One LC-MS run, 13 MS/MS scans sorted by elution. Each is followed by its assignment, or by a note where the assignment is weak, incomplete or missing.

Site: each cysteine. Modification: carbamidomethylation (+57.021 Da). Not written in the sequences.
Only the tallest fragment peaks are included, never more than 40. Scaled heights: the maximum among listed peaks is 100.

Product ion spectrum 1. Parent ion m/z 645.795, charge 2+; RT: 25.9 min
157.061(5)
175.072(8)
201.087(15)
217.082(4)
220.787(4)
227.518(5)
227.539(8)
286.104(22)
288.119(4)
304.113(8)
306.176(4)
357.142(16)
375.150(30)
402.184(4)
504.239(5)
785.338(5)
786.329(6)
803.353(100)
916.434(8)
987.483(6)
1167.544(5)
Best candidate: SSEALPSDNNEK - 90%
What each peak is:
157.061(5) (b2-H2O)
175.072(8) (b2)
201.087(15) (internal EA)
217.082(4) (internal SE)
220.787(4) (unassigned)
227.518(5) (unassigned)
227.539(8) (unassigned)
286.104(22) (b3-H2O)
288.119(4) (internal SEA)
304.113(8) (b3)
306.176(4) (unassigned)
357.142(16) (b4-H2O)
375.150(30) (b4)
402.184(4) (y7 2+)
504.239(5) (y4)
785.338(5) (y7-H2O)
786.329(6) (y7-NH3)
803.353(100) (y7)
916.434(8) (y8)
987.483(6) (y9)
1167.544(5) (unassigned)

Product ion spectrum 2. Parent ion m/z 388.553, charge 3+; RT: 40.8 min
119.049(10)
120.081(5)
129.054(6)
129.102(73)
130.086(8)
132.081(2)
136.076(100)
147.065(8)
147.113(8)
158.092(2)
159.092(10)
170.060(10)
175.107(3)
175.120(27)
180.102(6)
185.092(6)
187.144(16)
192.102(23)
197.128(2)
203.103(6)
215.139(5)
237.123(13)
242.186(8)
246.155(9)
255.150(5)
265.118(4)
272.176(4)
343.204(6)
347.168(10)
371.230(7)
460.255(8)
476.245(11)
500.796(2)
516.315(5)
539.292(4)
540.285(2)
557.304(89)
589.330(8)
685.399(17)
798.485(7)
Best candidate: YTTLKPLGDR - 99%
What each peak is:
119.049(10) (unassigned)
120.081(5) (unassigned)
129.054(6) (unassigned)
129.102(73) (unassigned)
130.086(8) (unassigned)
132.081(2) (unassigned)
136.076(100) (immonium Y)
147.065(8) (unassigned)
147.113(8) (unassigned)
158.092(2) (y1-NH3)
159.092(10) (unassigned)
170.060(10) (unassigned)
175.107(3) (internal TT-CO)
175.120(27) (y1)
180.102(6) (unassigned)
185.092(6) (internal TT-H2O)
187.144(16) (internal TL-CO)
192.102(23) (unassigned)
197.128(2) (internal TL-H2O)
203.103(6) (internal TT)
215.139(5) (internal TL)
237.123(13) (a2)
242.186(8) (internal LK)
246.155(9) (unassigned)
255.150(5) (unassigned)
265.118(4) (b2)
272.176(4) (unassigned)
343.204(6) (y6 2+)
347.168(10) (y3)
371.230(7) (unassigned)
460.255(8) (y4)
476.245(11) (unassigned)
500.796(2) (y9 2+)
516.315(5) (unassigned)
539.292(4) (y5-H2O)
540.285(2) (y5-NH3)
557.304(89) (y5)
589.330(8) (b5-H2O)
685.399(17) (y6)
798.485(7) (y7)

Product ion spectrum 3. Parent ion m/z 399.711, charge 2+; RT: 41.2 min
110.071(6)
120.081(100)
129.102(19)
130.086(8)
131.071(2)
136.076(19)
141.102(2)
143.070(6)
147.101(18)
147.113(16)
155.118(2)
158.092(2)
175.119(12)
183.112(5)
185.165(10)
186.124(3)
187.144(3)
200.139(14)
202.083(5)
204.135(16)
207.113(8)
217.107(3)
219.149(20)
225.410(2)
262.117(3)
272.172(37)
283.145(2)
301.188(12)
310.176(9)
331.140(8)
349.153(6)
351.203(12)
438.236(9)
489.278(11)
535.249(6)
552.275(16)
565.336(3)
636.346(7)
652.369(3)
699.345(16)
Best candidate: VFNSFGK - 99%
What each peak is:
110.071(6) (unassigned)
120.081(100) (immonium F)
129.102(19) (y1-H2O)
130.086(8) (y1-NH3)
131.071(2) (unassigned)
136.076(19) (unassigned)
141.102(2) (unassigned)
143.070(6) (unassigned)
147.101(18) (unassigned)
147.113(16) (y1)
155.118(2) (unassigned)
158.092(2) (unassigned)
175.119(12) (unassigned)
183.112(5) (unassigned)
185.165(10) (unassigned)
186.124(3) (y2-H2O)
187.144(3) (unassigned)
200.139(14) (unassigned)
202.083(5) (internal NS)
204.135(16) (y2)
207.113(8) (unassigned)
217.107(3) (unassigned)
219.149(20) (a2)
225.410(2) (unassigned)
262.117(3) (internal FN)
272.172(37) (unassigned)
283.145(2) (unassigned)
301.188(12) (unassigned)
310.176(9) (unassigned)
331.140(8) (internal FNS-H2O)
349.153(6) (internal FNS)
351.203(12) (y3)
438.236(9) (y4)
489.278(11) (unassigned)
535.249(6) (y5-NH3)
552.275(16) (y5)
565.336(3) (unassigned)
636.346(7) (unassigned)
652.369(3) (unassigned)
699.345(16) (y6)

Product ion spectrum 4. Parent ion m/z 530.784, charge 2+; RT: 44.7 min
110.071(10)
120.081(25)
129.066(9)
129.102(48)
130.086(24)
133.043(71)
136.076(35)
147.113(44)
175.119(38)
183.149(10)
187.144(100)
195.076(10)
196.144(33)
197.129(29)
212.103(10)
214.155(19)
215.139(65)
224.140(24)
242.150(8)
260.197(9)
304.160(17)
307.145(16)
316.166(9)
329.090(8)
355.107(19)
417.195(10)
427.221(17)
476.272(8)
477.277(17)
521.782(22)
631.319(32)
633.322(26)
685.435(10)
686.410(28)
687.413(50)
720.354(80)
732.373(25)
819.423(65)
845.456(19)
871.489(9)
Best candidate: QLVSSLEER - 99%
What each peak is:
110.071(10) (unassigned)
120.081(25) (unassigned)
129.066(9) (unassigned)
129.102(48) (unassigned)
130.086(24) (unassigned)
133.043(71) (unassigned)
136.076(35) (unassigned)
147.113(44) (unassigned)
175.119(38) (y1)
183.149(10) (unassigned)
187.144(100) (unassigned)
195.076(10) (unassigned)
196.144(33) (unassigned)
197.129(29) (unassigned)
212.103(10) (unassigned)
214.155(19) (a2)
215.139(65) (unassigned)
224.140(24) (b2-H2O)
242.150(8) (b2)
260.197(9) (unassigned)
304.160(17) (y2)
307.145(16) (unassigned)
316.166(9) (unassigned)
329.090(8) (unassigned)
355.107(19) (unassigned)
417.195(10) (unassigned)
427.221(17) (unassigned)
476.272(8) (unassigned)
477.277(17) (unassigned)
521.782(22) (prec-H2O 2+)
631.319(32) (unassigned)
633.322(26) (y5)
685.435(10) (unassigned)
686.410(28) (unassigned)
687.413(50) (unassigned)
720.354(80) (y6)
732.373(25) (unassigned)
819.423(65) (y7)
845.456(19) (unassigned)
871.489(9) (unassigned)

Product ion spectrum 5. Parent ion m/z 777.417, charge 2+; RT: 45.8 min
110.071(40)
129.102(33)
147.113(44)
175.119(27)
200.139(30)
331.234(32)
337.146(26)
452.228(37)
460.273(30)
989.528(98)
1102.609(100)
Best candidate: NLSHLSSQQVELAK - 90%
What each peak is:
110.071(40) (immonium H)
129.102(33) (y1-H2O)
147.113(44) (y1)
175.119(27) (unassigned)
200.139(30) (a2)
331.234(32) (y3)
337.146(26) (unassigned)
452.228(37) (b4)
460.273(30) (y4)
989.528(98) (y9)
1102.609(100) (y10)

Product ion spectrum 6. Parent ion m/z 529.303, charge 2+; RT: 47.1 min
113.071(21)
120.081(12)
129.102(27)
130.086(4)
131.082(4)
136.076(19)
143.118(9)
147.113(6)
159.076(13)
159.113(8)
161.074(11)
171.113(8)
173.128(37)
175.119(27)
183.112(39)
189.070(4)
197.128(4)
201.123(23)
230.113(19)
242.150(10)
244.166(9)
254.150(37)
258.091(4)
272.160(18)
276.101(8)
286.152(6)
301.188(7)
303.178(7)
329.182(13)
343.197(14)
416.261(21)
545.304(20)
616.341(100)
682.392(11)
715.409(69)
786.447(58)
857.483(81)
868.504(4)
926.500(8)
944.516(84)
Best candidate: ISAAVAELQR - 99%
What each peak is:
113.071(21) (unassigned)
120.081(12) (unassigned)
129.102(27) (unassigned)
130.086(4) (unassigned)
131.082(4) (internal SA-CO)
136.076(19) (unassigned)
143.118(9) (internal AV-CO)
147.113(6) (unassigned)
159.076(13) (internal SA)
159.113(8) (unassigned)
161.074(11) (unassigned)
171.113(8) (internal AV)
173.128(37) (a2)
175.119(27) (y1)
183.112(39) (b2-H2O)
189.070(4) (unassigned)
197.128(4) (unassigned)
201.123(23) (b2)
230.113(19) (internal SAA)
242.150(10) (internal LQ)
244.166(9) (a3)
254.150(37) (b3-H2O)
258.091(4) (unassigned)
272.160(18) (b3)
276.101(8) (unassigned)
286.152(6) (y2-NH3)
301.188(7) (unassigned)
303.178(7) (y2)
329.182(13) (internal SAAV)
343.197(14) (b4)
416.261(21) (y3)
545.304(20) (y4)
616.341(100) (y5)
682.392(11) (unassigned)
715.409(69) (y6)
786.447(58) (y7)
857.483(81) (y8)
868.504(4) (unassigned)
926.500(8) (y9-H2O)
944.516(84) (y9)

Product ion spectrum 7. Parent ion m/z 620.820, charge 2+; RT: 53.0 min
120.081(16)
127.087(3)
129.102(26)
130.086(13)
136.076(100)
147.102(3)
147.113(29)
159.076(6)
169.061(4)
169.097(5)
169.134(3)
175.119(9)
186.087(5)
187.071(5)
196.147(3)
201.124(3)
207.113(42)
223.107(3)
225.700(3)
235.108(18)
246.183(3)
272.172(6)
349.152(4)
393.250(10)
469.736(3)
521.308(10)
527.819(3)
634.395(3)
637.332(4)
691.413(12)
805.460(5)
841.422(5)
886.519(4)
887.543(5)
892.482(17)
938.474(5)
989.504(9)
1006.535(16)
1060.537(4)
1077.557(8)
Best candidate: YANSNGLQFVK - 99%
What each peak is:
120.081(16) (immonium F)
127.087(3) (unassigned)
129.102(26) (y1-H2O)
130.086(13) (y1-NH3)
136.076(100) (immonium Y)
147.102(3) (unassigned)
147.113(29) (y1)
159.076(6) (unassigned)
169.061(4) (unassigned)
169.097(5) (unassigned)
169.134(3) (unassigned)
175.119(9) (unassigned)
186.087(5) (internal AN)
187.071(5) (unassigned)
196.147(3) (unassigned)
201.124(3) (unassigned)
207.113(42) (a2)
223.107(3) (unassigned)
225.700(3) (unassigned)
235.108(18) (b2)
246.183(3) (y2)
272.172(6) (unassigned)
349.152(4) (b3)
393.250(10) (y3)
469.736(3) (unassigned)
521.308(10) (y4)
527.819(3) (unassigned)
634.395(3) (y5)
637.332(4) (unassigned)
691.413(12) (y6)
805.460(5) (y7)
841.422(5) (unassigned)
886.519(4) (unassigned)
887.543(5) (unassigned)
892.482(17) (y8)
938.474(5) (unassigned)
989.504(9) (y9-NH3)
1006.535(16) (y9)
1060.537(4) (y10-NH3)
1077.557(8) (y10)

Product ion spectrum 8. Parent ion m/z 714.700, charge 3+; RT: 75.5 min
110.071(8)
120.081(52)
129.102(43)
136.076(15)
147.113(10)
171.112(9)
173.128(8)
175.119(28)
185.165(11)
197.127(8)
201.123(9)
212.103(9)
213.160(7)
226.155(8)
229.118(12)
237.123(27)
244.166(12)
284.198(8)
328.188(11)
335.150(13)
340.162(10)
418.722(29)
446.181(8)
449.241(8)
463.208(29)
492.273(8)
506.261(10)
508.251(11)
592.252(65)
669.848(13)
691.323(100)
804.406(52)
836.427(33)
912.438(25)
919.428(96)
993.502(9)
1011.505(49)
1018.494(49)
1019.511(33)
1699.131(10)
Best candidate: NPQSVKEEVIVDLVEQCR - 99%
What each peak is:
110.071(8) (unassigned)
120.081(52) (unassigned)
129.102(43) (unassigned)
136.076(15) (unassigned)
147.113(10) (unassigned)
171.112(9) (unassigned)
173.128(8) (unassigned)
175.119(28) (y1)
185.165(11) (internal VI-CO)
197.127(8) (unassigned)
201.123(9) (internal EV-CO)
212.103(9) (b2)
213.160(7) (internal VI)
226.155(8) (unassigned)
229.118(12) (internal EV)
237.123(27) (unassigned)
244.166(12) (unassigned)
284.198(8) (unassigned)
328.188(11) (internal IVD)
335.150(13) (y2)
340.162(10) (b3)
418.722(29) (unassigned)
446.181(8) (y3-NH3)
449.241(8) (unassigned)
463.208(29) (y3)
492.273(8) (unassigned)
506.261(10) (b9 2+)
508.251(11) (b5-H2O)
592.252(65) (y4)
669.848(13) (b12 2+)
691.323(100) (y5)
804.406(52) (y6)
836.427(33) (unassigned)
912.438(25) (b8)
919.428(96) (y7)
993.502(9) (b9-H2O)
1011.505(49) (b9)
1018.494(49) (y8)
1019.511(33) (unassigned)
1699.131(10) (unassigned)

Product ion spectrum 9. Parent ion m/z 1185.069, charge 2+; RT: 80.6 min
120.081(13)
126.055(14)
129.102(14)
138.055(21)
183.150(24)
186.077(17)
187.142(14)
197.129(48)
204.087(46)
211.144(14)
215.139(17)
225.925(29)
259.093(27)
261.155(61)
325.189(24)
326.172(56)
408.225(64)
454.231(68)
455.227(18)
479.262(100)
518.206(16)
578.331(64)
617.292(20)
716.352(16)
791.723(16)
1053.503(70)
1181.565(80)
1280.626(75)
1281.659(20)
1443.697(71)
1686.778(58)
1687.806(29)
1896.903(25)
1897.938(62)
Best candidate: LTEEPINEYVQSCDIVAFNK - 99%
What each peak is:
120.081(13) (immonium F)
126.055(14) (unassigned)
129.102(14) (y1-H2O)
138.055(21) (unassigned)
183.150(24) (internal PI-CO)
186.077(17) (unassigned)
187.142(14) (a2)
197.129(48) (b2-H2O)
204.087(46) (unassigned)
211.144(14) (internal PI)
215.139(17) (b2)
225.925(29) (unassigned)
259.093(27) (internal EE)
261.155(61) (y2)
325.189(24) (internal PIN)
326.172(56) (b3-H2O)
408.225(64) (y3)
454.231(68) (internal EPIN)
455.227(18) (unassigned)
479.262(100) (y4)
518.206(16) (unassigned)
578.331(64) (y5)
617.292(20) (internal PINEY)
716.352(16) (unassigned)
791.723(16) (unassigned)
1053.503(70) (y9)
1181.565(80) (y10)
1280.626(75) (y11)
1281.659(20) (unassigned)
1443.697(71) (y12)
1686.778(58) (y14)
1687.806(29) (unassigned)
1896.903(25) (y16)
1897.938(62) (unassigned)

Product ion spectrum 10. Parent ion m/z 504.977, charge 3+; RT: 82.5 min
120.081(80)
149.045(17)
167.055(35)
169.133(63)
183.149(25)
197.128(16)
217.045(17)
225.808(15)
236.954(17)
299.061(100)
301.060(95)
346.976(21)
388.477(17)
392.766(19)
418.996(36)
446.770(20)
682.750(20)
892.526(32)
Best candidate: LPPVTLPIHEVLGK - 60%
What each peak is:
120.081(80) (unassigned)
149.045(17) (unassigned)
167.055(35) (unassigned)
169.133(63) (unassigned)
183.149(25) (a2)
197.128(16) (unassigned)
217.045(17) (unassigned)
225.808(15) (unassigned)
236.954(17) (unassigned)
299.061(100) (unassigned)
301.060(95) (unassigned)
346.976(21) (unassigned)
388.477(17) (unassigned)
392.766(19) (unassigned)
418.996(36) (unassigned)
446.770(20) (y8 2+)
682.750(20) (unassigned)
892.526(32) (y8)

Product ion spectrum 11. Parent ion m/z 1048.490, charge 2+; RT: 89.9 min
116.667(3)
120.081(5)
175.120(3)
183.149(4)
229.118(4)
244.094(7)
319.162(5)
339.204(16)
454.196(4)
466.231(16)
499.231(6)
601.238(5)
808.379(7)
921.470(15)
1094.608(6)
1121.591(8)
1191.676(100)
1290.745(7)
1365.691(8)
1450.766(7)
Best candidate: EVAGDM[Oxidation]LNETVLDQVFGDK - 90%
What each peak is:
116.667(3) (unassigned)
120.081(5) (immonium F)
175.120(3) (unassigned)
183.149(4) (unassigned)
229.118(4) (b2)
244.094(7) (internal AGD)
319.162(5) (y3)
339.204(16) (unassigned)
454.196(4) (b5-H2O)
466.231(16) (y4)
499.231(6) (unassigned)
601.238(5) (unassigned)
808.379(7) (y7)
921.470(15) (y8)
1094.608(6) (unassigned)
1121.591(8) (y10)
1191.676(100) (unassigned)
1290.745(7) (unassigned)
1365.691(8) (unassigned)
1450.766(7) (unassigned)

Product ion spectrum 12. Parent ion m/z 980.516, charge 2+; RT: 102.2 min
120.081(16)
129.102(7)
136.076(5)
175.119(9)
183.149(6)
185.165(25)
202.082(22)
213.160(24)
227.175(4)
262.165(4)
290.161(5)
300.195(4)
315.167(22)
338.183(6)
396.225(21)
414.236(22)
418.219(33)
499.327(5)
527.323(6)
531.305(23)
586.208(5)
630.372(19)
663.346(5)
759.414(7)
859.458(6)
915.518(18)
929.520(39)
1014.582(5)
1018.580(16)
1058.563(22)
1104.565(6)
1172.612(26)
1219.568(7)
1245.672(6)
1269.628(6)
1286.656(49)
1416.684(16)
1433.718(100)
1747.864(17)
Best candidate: VISNIFNNEGLEVLGWR - 99%
What each peak is:
120.081(16) (immonium F)
129.102(7) (unassigned)
136.076(5) (unassigned)
175.119(9) (y1)
183.149(6) (unassigned)
185.165(25) (a2)
202.082(22) (internal SN)
213.160(24) (b2)
227.175(4) (unassigned)
262.165(4) (unassigned)
290.161(5) (unassigned)
300.195(4) (b3)
315.167(22) (internal ISN)
338.183(6) (unassigned)
396.225(21) (b4-H2O)
414.236(22) (b4)
418.219(33) (y3)
499.327(5) (a5)
527.323(6) (b5)
531.305(23) (y4)
586.208(5) (unassigned)
630.372(19) (y5)
663.346(5) (unassigned)
759.414(7) (y6)
859.458(6) (unassigned)
915.518(18) (unassigned)
929.520(39) (y8)
1014.582(5) (unassigned)
1018.580(16) (unassigned)
1058.563(22) (y9)
1104.565(6) (unassigned)
1172.612(26) (y10)
1219.568(7) (unassigned)
1245.672(6) (unassigned)
1269.628(6) (y11-NH3)
1286.656(49) (y11)
1416.684(16) (y12-NH3)
1433.718(100) (y12)
1747.864(17) (y15)

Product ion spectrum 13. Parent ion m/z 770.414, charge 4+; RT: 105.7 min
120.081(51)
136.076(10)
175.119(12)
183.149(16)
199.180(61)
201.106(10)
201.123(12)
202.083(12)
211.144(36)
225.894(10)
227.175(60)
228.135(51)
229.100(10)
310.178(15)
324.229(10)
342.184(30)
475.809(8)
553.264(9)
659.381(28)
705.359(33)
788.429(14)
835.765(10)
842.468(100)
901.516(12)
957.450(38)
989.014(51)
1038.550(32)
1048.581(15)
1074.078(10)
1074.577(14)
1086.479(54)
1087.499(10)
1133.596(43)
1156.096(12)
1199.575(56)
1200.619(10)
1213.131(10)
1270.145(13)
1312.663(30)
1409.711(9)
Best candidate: LLISNLDYAVSNEDIKELFLEAGDIKR - 90%
What each peak is:
120.081(51) (immonium F)
136.076(10) (immonium Y)
175.119(12) (y1)
183.149(16) (unassigned)
199.180(61) (a2)
201.106(10) (unassigned)
201.123(12) (unassigned)
202.083(12) (unassigned)
211.144(36) (unassigned)
225.894(10) (unassigned)
227.175(60) (b2)
228.135(51) (unassigned)
229.100(10) (unassigned)
310.178(15) (unassigned)
324.229(10) (unassigned)
342.184(30) (unassigned)
475.809(8) (unassigned)
553.264(9) (unassigned)
659.381(28) (y6)
705.359(33) (unassigned)
788.429(14) (y7)
835.765(10) (unassigned)
842.468(100) (unassigned)
901.516(12) (y8)
957.450(38) (unassigned)
989.014(51) (y17 2+)
1038.550(32) (y18 2+)
1048.581(15) (y9)
1074.078(10) (y19 2+)
1074.577(14) (y19 2+ iso1)
1086.479(54) (unassigned)
1087.499(10) (unassigned)
1133.596(43) (unassigned)
1156.096(12) (unassigned)
1199.575(56) (unassigned)
1200.619(10) (unassigned)
1213.131(10) (y21 2+)
1270.145(13) (unassigned)
1312.663(30) (unassigned)
1409.711(9) (unassigned)

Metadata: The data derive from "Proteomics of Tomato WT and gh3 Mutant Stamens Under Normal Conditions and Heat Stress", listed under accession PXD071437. The sample originates from Solanum lycopersicum. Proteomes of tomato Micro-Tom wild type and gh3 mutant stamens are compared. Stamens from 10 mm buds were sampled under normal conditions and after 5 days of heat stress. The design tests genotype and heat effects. Digestion protease: trypsin. Instrument | Q Exactive.